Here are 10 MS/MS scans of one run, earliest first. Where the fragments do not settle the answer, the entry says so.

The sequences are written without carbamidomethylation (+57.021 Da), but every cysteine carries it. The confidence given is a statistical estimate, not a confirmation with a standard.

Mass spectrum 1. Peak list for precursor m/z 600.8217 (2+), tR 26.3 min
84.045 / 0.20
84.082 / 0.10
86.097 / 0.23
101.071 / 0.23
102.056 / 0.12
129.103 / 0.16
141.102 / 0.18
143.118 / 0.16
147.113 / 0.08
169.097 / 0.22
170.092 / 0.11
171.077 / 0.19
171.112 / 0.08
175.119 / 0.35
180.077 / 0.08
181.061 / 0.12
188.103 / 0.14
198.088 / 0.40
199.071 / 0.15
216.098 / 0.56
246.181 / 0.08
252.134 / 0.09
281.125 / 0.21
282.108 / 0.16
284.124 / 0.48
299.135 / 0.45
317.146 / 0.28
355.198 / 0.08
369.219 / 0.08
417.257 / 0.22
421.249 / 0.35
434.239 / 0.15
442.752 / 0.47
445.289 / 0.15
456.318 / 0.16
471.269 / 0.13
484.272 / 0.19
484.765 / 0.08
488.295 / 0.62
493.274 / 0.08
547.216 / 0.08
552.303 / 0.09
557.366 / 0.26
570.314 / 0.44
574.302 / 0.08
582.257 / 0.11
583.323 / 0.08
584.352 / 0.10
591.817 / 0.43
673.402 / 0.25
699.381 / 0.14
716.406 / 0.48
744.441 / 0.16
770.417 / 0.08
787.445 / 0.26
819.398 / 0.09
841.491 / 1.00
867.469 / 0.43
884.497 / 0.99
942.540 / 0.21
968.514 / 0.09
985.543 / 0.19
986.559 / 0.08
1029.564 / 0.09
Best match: QSTPADIAAK(+43.01)R
Match confidence: very likely, 90%
Matched intensity: 63%
Cleavages seen: 7 of 10
Peak identities: 84.045 Imm-Q-NH3; 86.097 Imm-L/I; 101.071 a1; 141.102 int(PA-CO); 169.097 int(PA); 175.119 y1; 188.103 a2; 198.088 b2-H2O; 199.071 b2-NH3; 216.098 b2; 284.124 int(PAD); 299.135 b3-H2O; 317.146 b3; 417.257 y3; 434.239 y8-NH3++; 442.752 y8++; 471.269 y4-NH3; 484.272 y9-H2O++; 484.765 y9-NH3++; 488.295 y4; 493.274 y9++; 582.257 b6-H2O; 584.352 y5-NH3; 591.817 precursor-H2O++; 699.381 y6-NH3; 716.406 y6; 770.417 y7-NH3; 787.445 y7; 867.469 y8-NH3; 884.497 y8; 968.514 y9-NH3; 985.543 y9

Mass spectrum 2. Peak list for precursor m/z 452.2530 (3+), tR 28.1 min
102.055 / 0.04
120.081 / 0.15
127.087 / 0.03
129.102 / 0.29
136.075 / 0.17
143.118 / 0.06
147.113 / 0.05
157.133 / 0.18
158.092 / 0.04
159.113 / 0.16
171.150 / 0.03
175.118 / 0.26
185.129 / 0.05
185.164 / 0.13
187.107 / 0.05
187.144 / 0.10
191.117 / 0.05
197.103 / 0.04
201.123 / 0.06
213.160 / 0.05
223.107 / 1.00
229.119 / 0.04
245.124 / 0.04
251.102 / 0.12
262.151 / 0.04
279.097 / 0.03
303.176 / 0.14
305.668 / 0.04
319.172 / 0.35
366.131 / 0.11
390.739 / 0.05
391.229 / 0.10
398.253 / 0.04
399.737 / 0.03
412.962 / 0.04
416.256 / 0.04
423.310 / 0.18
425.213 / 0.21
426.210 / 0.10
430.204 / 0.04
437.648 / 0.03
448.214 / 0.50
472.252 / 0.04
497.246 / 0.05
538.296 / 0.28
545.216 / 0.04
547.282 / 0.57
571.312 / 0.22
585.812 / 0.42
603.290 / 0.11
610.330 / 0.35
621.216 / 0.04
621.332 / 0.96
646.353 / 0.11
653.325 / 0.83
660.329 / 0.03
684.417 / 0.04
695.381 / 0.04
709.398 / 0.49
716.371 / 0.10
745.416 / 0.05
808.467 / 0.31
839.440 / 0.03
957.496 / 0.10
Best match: none found

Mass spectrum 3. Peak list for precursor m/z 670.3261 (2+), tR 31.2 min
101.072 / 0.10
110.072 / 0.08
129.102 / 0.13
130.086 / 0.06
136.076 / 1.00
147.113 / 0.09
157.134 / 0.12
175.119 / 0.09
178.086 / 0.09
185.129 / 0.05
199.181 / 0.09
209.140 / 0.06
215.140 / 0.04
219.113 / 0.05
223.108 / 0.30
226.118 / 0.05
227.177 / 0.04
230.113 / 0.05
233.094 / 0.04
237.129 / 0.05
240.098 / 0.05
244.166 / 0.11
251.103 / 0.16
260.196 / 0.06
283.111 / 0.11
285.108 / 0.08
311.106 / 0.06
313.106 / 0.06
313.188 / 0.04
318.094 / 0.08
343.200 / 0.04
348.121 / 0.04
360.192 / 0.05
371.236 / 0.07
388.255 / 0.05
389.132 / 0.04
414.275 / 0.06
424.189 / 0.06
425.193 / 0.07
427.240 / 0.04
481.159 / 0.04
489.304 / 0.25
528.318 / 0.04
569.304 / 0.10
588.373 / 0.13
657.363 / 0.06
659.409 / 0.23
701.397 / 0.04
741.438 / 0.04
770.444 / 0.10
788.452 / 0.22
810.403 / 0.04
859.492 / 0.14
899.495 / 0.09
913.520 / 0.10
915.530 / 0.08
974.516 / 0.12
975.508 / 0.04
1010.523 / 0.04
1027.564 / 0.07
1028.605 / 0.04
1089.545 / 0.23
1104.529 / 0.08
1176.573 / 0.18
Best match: unassigned

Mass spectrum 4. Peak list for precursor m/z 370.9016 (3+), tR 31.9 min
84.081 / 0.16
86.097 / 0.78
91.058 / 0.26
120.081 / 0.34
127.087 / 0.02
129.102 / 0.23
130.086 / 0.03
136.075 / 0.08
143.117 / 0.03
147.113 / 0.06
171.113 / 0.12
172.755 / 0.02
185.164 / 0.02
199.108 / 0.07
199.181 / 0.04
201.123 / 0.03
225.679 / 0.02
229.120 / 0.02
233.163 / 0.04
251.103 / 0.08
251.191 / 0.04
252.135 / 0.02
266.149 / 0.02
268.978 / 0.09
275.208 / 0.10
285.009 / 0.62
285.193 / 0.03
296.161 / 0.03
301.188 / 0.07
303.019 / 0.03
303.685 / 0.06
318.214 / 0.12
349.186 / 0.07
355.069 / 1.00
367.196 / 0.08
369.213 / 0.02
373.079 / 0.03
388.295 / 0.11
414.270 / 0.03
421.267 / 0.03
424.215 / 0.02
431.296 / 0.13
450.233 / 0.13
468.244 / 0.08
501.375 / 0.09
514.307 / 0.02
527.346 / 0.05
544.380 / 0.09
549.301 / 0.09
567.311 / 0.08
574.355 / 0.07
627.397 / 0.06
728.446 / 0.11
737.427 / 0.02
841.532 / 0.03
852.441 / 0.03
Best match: TPPATVLIK(+43.01)K
Match confidence: very likely, 90%
Matched intensity: 41%
Cleavages seen: 8 of 9
Peak identities: 84.081 Imm-K-NH3; 86.097 Imm-L/I; 129.102 y1-H2O; 130.086 y1-NH3; 147.113 y1; 171.113 a2; 199.108 b2; 266.149 int(PPA); 296.161 b3; 301.188 y2-NH3; 318.214 y2; 349.186 b4-H2O; 367.196 b4; 369.213 int(PATV); 414.270 y3-NH3; 431.296 y3; 450.233 b5-H2O; 468.244 b5; 544.380 y4; 549.301 b6-H2O; 567.311 b6

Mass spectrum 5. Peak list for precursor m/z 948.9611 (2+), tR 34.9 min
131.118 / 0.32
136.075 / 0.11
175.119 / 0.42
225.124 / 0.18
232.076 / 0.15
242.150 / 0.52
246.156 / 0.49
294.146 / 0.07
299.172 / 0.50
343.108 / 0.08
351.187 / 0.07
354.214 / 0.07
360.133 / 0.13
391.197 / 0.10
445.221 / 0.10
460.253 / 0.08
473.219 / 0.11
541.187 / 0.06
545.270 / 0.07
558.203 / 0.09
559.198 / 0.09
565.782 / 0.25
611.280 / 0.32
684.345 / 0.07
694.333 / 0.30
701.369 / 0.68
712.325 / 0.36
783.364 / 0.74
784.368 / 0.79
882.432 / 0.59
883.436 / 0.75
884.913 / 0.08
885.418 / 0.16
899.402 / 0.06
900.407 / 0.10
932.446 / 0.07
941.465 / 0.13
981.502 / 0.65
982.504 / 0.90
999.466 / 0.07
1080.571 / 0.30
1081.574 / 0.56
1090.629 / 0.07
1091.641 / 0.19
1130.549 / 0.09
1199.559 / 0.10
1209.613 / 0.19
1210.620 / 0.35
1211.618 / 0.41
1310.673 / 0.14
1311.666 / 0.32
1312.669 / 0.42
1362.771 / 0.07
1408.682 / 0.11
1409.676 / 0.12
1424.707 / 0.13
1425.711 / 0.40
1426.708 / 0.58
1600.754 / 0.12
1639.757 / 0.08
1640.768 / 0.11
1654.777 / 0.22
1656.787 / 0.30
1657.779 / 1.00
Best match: no peptide assigned

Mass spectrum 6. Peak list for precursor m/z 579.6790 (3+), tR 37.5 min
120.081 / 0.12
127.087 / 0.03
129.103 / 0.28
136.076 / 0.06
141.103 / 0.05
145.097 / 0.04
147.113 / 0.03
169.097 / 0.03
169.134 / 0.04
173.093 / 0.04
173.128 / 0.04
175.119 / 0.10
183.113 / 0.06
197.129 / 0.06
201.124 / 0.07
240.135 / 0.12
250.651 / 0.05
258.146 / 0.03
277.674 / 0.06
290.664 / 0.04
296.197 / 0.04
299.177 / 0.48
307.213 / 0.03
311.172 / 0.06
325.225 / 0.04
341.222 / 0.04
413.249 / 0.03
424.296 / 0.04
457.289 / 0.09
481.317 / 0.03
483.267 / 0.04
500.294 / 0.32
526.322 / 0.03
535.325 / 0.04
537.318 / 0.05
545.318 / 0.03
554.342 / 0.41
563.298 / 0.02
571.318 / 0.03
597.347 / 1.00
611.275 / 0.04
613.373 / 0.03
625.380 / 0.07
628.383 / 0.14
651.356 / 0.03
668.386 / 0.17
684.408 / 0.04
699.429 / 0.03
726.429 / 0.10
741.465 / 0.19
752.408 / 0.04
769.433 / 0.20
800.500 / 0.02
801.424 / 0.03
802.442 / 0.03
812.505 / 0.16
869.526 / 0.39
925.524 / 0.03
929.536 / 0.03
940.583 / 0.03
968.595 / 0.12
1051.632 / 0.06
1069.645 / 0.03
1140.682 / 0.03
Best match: KPVVGFIAGVTAPPGK(+43.01)R
Match confidence: very likely, 90%
Matched intensity: 74%
Cleavages seen: 12 of 16
Peak identities: 120.081 Imm-F; 141.103 int(AP-CO); 145.097 int(TA-CO); 169.097 int(AP); 169.134 int(PV-CO); 173.093 int(TA); 173.128 int(VT-CO); 175.119 y1; 183.113 int(VT-H2O); 197.129 int(PV); 201.124 int(VT); 240.135 int(GVT-H2O); 250.651 y4++; 258.146 int(GVT); 290.664 y5-NH3++; 296.197 int(PVV); 299.177 y5++; 307.213 b3-H2O; 325.225 b3; 341.222 int(IAGV); 424.296 b4; 481.317 b5; 483.267 y4-NH3; 500.294 y4; 526.322 b11-H2O++; 535.325 b11++; 597.347 y5; 613.373 int(PVVGFI); 628.383 b6; 651.356 y6-NH3; 668.386 y6; 741.465 b7; 752.408 y7-NH3; 769.433 y7; 812.505 b8; 869.526 b9; 925.524 y9; 968.595 b10; 1051.632 b11-H2O; 1069.645 b11; 1140.682 b12

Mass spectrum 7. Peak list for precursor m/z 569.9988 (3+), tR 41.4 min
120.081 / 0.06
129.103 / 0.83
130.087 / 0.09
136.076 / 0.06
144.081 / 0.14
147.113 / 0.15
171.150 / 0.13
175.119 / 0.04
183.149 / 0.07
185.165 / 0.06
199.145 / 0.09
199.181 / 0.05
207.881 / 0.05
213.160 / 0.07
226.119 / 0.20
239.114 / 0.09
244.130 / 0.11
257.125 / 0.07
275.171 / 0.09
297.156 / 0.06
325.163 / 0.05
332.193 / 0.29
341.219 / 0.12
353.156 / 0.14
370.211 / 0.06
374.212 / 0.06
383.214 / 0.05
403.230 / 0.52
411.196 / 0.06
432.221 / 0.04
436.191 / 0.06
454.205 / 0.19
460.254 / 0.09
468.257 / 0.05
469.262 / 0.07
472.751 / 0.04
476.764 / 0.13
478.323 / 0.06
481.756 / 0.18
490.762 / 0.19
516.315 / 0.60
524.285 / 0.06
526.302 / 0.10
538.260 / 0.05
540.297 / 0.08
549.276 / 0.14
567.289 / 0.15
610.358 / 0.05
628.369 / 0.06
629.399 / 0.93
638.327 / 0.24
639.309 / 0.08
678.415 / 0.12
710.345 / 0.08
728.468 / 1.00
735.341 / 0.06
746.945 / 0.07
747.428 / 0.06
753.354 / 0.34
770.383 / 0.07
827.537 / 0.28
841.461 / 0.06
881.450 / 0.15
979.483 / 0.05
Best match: (+43.01)-ATHTLADKVVLIAGGAK
Match confidence: very likely, 85%
Matched intensity: 78%
Cleavages seen: 14 of 16
Peak identities: 129.103 y1-H2O; 130.087 y1-NH3; 147.113 y1; 171.150 int(VV-CO); 185.165 int(VL-CO); 199.145 int(VV); 213.160 int(VL); 239.114 int(TH); 244.130 int(DK); 257.125 int(AGGA); 275.171 y3; 325.163 a3; 332.193 y4; 353.156 b3; 403.230 y5; 432.221 b8-H2O++; 436.191 b4-H2O; 454.205 b4; 478.323 y10++; 481.756 b9-H2O++; 490.762 b9++; 516.315 y6; 540.297 b10++; 549.276 b5-H2O; 567.289 b5; 629.399 y7; 638.327 b6; 678.415 y14++; 728.468 y8; 735.341 b7-H2O; 746.945 y15++; 753.354 b7; 827.537 y9; 881.450 b8

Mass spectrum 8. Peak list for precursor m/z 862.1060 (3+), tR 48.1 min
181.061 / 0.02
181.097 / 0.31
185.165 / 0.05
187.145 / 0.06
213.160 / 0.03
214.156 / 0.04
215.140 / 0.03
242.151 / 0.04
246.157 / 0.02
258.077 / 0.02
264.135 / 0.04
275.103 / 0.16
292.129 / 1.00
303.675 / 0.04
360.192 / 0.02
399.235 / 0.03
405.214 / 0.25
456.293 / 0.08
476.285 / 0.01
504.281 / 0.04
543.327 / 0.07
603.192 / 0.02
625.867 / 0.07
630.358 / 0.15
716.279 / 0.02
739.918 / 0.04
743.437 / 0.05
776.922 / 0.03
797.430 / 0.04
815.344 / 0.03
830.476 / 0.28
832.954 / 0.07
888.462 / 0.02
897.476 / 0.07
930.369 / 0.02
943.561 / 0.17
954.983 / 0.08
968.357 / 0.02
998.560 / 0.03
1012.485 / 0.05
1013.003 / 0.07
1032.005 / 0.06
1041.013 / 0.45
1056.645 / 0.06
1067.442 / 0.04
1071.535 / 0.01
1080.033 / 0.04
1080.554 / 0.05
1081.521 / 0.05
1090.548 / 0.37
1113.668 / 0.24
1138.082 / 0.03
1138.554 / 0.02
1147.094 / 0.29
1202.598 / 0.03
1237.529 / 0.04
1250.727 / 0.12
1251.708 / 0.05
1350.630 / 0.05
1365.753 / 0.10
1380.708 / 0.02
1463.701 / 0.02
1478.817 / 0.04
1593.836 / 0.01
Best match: no peptide assigned

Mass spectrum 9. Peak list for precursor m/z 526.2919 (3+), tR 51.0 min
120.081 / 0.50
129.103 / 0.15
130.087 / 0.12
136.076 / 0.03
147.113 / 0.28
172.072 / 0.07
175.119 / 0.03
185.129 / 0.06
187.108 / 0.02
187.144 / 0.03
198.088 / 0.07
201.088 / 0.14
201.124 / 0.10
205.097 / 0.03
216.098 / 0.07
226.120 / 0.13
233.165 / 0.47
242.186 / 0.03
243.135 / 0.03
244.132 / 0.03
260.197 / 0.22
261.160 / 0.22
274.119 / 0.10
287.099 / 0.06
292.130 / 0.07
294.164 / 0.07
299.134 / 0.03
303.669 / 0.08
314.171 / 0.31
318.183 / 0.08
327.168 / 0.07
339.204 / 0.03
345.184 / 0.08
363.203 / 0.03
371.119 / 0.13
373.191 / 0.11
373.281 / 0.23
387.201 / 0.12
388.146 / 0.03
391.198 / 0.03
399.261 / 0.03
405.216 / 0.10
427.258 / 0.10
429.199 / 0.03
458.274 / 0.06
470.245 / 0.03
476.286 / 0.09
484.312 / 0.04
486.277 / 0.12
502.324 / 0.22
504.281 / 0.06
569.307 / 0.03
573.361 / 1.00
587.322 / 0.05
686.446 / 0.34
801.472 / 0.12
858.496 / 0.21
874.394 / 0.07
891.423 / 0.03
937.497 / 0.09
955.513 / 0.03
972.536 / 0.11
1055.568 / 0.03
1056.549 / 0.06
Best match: not identified

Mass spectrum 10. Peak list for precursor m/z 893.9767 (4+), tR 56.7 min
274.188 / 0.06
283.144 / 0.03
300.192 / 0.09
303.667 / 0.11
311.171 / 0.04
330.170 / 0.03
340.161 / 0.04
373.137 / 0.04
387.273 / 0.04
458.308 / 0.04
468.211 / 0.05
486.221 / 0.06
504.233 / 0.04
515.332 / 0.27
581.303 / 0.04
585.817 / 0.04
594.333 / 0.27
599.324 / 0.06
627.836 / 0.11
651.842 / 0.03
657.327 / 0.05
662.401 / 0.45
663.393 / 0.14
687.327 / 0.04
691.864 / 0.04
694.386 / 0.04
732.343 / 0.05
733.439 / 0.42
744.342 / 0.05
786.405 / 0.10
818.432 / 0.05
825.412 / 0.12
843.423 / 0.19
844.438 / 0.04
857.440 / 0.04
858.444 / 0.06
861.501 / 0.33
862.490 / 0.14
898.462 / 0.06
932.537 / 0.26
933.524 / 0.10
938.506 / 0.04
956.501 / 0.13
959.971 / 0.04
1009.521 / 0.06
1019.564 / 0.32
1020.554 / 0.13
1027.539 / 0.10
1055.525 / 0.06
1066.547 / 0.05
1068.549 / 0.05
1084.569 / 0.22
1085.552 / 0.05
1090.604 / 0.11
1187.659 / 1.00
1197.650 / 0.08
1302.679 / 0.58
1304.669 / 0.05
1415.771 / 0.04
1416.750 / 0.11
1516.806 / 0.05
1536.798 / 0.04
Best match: SVLSGENGVLAGLGAGATVIDSSTIDPASAQAFGALVR selected as M+1
Match confidence: near certain, 99%
Matched intensity: 73%
Cleavages seen: 23 of 37
Peak identities: 274.188 y2; 300.192 b3; 387.273 y3; 458.308 y4; 515.332 y5; 585.817 y12-NH3++; 594.333 y12++; 651.842 y13++; 662.401 y6; 687.327 b7; 733.439 y7; 744.342 b8; 825.412 b9-H2O; 843.423 b9; 861.501 y8; 932.537 y9; 938.506 b10-H2O; 956.501 b10; 1009.521 y20++; 1019.564 y10; 1027.539 b11; 1066.547 b12-H2O; 1084.569 b12; 1090.604 y11; 1187.659 y12; 1197.650 b13; 1302.679 y13; 1415.771 y14; 1516.806 y15; 1536.798 b18-H2O

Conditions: Origin (species): Burkholderia sp. H5.7(2011). Two Burkholderia strains isolated from uranium-contaminated soil were grown in microcosms with or without uranyl nitrate to study how they cope with uranium stress. Cell proteomes from treated and untreated cultures at day 1, the time of maximum uranium depletion, were compared by label-free shotgun proteomics alongside genome sequencing. The sample: strain: SRS-46; genome: SAMN08567954; material: cells; treatment: untreated (no uranium); dose: 0 µM uranium; time: 1 day; medium: 4 M medium with 0.04% yeast extract. The peptides result from digestion with trypsin. Analysis was carried out on Q Exactive.